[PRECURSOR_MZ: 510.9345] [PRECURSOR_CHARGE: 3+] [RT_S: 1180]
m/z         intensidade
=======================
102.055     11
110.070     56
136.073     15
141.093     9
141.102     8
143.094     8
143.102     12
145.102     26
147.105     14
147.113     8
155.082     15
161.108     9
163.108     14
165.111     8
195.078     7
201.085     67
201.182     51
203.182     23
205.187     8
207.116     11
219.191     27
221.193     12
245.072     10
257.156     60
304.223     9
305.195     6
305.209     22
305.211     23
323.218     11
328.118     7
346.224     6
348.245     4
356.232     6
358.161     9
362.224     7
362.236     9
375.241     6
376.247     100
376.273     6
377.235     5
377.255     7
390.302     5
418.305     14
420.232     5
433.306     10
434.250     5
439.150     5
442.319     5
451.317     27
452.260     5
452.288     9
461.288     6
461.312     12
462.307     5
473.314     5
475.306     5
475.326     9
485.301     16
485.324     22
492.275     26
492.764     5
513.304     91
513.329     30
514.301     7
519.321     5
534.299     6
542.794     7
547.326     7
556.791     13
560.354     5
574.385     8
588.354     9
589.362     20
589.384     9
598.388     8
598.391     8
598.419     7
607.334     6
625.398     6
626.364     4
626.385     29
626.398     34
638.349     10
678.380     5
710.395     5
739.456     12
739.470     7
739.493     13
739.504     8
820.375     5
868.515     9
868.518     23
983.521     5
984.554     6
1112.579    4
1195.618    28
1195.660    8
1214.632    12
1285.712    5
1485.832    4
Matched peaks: b1 376.247; b2 513.304; b2^2 257.156; b3 626.385; b4 739.470; b5 868.518; b6^2 492.275; b7 1112.579; b7^2 556.791; y2-H2O 201.085; b8-H2O 1195.618; a3 598.391; internal LED 358.161; immonium E 102.055; immonium H 110.070; whole tag 305.211
Possible identities:
1. (itraq8)-AHILEDETVEA, 0.99
Modified residues: an iTRAQ 8-plex tag on the N-terminus
Elemental formula: C59[13C]7H107N16[15N]O24
Precursor mass error: -4.1 ppm
Matched intensity: 39%
Bonds covered: 7 of 10
Protein's organism: Arachis hypogaea
Precursor neutral mass: 1529.782 Da
Residues the ladder does not order: T8-A11

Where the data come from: The sample under study is from Arachis hypogaea. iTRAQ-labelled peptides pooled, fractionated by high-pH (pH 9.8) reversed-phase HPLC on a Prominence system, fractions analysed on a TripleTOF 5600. The sample: run type: fraction series; material: shell; extract: high-pH reversed-phase peptide fraction; itraq channels: mixed treatment conditions. For digestion, trypsin was used. Acquisition instrument: TripleTOF 5600.